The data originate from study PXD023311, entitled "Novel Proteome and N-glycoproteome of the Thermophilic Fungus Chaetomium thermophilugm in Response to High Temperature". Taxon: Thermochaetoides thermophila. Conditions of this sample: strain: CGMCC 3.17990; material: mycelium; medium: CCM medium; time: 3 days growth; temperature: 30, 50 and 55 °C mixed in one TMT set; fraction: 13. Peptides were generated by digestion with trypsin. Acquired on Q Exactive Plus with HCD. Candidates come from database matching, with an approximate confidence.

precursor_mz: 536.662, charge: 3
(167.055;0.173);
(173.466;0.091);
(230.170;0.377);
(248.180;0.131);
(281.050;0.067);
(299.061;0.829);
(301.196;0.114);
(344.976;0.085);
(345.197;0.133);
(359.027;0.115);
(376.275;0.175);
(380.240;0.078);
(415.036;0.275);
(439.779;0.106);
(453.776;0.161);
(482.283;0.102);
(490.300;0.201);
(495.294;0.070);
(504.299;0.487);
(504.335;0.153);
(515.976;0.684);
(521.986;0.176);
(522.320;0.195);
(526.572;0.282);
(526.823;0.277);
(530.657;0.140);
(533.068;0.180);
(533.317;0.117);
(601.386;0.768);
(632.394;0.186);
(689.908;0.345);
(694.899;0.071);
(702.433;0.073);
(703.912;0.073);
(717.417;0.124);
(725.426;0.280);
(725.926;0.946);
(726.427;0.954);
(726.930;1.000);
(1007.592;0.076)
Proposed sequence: [TMT6plex]-D[Carbamidomethyl]K[TMT6plex]FTPGAK[TMT6plex] [unlikely, 30%]
Precursor neutral mass: 1606.964 Da
Labelled peaks:
230.170,intact tag
301.196,y4++
376.275,y1
380.240,b2++
453.776,b3++
495.294,b4-H2O++
504.299,b4++
504.335,y3
530.657,parent-H2O+++
601.386,y4
702.433,y5
1007.592,b4